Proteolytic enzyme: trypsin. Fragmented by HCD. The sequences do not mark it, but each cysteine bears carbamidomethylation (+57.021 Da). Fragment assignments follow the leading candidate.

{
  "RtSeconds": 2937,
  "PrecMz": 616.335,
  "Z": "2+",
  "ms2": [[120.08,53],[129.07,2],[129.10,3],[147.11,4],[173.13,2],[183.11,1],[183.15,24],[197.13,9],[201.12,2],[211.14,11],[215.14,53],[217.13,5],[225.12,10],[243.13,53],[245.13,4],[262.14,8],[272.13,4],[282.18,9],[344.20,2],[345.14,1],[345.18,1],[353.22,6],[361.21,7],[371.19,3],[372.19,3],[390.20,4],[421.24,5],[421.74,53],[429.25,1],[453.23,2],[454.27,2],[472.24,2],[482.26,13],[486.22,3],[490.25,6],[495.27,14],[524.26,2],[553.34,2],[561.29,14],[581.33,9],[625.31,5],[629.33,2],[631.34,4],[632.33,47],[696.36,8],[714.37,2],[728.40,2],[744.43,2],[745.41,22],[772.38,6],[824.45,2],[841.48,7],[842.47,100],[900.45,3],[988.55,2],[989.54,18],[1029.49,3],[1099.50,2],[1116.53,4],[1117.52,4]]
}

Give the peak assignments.
y1 = 147.11, y2 = 262.14, y3 = 361.21, y4 = 490.25, y5 = 561.29, y6 = 632.33, y7 = 745.41, y8 = 842.47, y8 2+ = 421.74, y9 = 989.54, y9 2+ = 495.27, b2 = 243.13, b3 = 390.20, y1-H2O = 129.10, y4-H2O = 472.24, y8-H2O = 824.45, b2-H2O = 225.12, b3-H2O = 372.19, a2 = 215.14, int(PI-CO) = 183.15, int(PI) = 211.14, int(FP-CO) = 217.13, int(FP) = 245.13, int(AAQ[Deamidated]) = 272.13, int(PIA) = 282.18, int(PIAA) = 353.22, int(AAQ[Deamidated]V) = 371.19, int(FPIA) = 429.25, int(PIAAQ[Deamidated]) = 482.26, int(PIAAQ[Deamidated]V) = 581.33, imm F = 120.08

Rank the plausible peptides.
ELFPIAAQ[Deamidated]VDK
Reliability: 0.99